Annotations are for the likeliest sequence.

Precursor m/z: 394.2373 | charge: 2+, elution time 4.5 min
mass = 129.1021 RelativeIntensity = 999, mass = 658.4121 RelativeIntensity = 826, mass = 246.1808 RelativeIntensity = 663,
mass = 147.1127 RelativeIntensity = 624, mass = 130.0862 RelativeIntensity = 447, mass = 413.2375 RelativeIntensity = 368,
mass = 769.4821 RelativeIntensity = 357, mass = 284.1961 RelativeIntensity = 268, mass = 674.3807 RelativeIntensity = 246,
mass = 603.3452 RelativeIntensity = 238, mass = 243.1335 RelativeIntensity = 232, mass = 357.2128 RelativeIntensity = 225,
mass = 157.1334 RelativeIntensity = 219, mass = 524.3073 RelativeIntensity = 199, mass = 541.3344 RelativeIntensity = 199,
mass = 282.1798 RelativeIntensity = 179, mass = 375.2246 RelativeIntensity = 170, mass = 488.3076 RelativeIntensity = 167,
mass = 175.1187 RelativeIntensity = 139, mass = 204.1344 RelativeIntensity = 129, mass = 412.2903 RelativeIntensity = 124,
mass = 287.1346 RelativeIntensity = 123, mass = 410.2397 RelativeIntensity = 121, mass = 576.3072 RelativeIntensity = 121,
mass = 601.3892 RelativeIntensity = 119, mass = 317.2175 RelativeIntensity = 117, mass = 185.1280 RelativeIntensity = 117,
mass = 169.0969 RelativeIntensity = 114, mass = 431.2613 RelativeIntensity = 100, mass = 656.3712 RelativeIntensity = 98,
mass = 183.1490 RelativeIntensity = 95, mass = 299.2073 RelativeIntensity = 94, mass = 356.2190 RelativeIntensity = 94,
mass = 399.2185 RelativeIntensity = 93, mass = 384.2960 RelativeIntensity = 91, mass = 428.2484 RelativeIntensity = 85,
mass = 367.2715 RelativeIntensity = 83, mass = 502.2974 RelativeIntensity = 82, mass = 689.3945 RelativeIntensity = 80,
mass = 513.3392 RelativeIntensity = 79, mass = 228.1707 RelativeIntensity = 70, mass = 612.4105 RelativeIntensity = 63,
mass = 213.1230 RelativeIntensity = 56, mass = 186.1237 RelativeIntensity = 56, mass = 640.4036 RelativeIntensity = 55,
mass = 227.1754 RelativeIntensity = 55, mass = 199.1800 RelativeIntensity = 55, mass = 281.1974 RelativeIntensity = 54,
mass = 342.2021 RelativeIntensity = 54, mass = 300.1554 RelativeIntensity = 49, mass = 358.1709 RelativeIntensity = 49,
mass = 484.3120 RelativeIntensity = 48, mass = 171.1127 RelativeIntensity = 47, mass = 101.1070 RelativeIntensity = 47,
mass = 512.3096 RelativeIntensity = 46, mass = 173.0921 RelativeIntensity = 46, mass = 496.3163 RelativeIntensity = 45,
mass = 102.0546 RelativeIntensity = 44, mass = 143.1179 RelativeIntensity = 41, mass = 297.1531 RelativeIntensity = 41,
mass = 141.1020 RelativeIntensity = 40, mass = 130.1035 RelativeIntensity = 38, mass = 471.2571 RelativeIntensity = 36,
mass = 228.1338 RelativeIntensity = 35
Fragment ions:
mz,ion
147.1127,y1 +K
204.1344,y2 +G
317.2175,y3 +L
431.2613,y4 +N
502.2974,y5 +A
603.3452,y6 +T
674.3807,y7 +A
185.1280,b2 +IA
357.2128,b4 +TA
471.2571,b5 +N
129.1021,y1-18
130.0862,y1-17
186.1237,y2-18
299.2073,y3-18
656.3712,y7-18
157.1334,a2
287.1346,int TAN
358.1709,int ATAN
101.1070,imm K
130.1035,y1-18 isotope
Interpretation: IATANLGK
Certainty: 99%
PTMs: none
Monoisotopic mass: 786.4600 Da
Precursor mass error: +0.1 ppm
Backbone bonds with an ion: 7 of 7
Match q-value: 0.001
Observed mass: 786.460 Da
Residues whose order the peaks leave open: none

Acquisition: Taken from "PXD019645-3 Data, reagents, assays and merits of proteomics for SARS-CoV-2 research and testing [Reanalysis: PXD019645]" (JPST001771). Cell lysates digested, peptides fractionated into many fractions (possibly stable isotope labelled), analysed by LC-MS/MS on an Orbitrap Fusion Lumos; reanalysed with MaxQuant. Conditions of this sample: material: cells. The digestion used trypsin. The mass spectrometer used for acquisition was Orbitrap Fusion Lumos.